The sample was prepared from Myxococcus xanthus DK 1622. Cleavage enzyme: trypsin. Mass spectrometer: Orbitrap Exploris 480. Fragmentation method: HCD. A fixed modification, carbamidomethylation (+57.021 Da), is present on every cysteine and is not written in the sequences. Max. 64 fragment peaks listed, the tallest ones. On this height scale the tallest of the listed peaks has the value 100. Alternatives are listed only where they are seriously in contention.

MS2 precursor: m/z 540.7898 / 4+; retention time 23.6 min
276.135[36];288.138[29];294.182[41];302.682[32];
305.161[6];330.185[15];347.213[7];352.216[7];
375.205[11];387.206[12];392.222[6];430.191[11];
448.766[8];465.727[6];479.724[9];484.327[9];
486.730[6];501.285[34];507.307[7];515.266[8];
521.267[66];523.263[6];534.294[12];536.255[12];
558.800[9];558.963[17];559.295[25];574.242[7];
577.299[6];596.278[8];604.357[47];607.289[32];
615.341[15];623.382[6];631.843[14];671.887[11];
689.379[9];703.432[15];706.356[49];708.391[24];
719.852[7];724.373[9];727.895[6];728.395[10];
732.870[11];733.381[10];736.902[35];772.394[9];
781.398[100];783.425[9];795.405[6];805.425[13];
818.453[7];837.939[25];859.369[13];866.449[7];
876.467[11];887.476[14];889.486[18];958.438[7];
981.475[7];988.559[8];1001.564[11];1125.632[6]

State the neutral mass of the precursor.
That works out to 2159.130 Da: (m/z − 1.00728) × 4.

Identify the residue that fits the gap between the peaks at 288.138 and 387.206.
The gap equals 99.068 and corresponds to valine (V), which has a residue mass of 99.068.

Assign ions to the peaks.
- 507.307: y4
- 604.357: y5 +P
- 302.682: y5++
- 703.432: y6 +V
- 352.216: y6++
- 818.453: y7 +D
- 889.486: y8 +A
- 988.559: y9 +V
- 631.843: y11++ +HH
- 732.870: y13++ +SD
- 781.398: y14++ +P
- 521.267: y14+++
- 837.939: y15++ +L
- 558.963: y15+++
- 887.476: y16++ +V
- 288.138: b3 +GVM
- 387.206: b4 +V
- 772.394: y14-H2O++
- 330.185: int(VMV)
- 559.295: y15+++ isotope

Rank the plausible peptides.
GVMVVLPSDHHVADVPGFKR (0.99)

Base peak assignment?
The peak at m/z 781.398 is assigned to y14++, which represents the last 14 residues (PSDHHVADVPGFKR), charge 2+.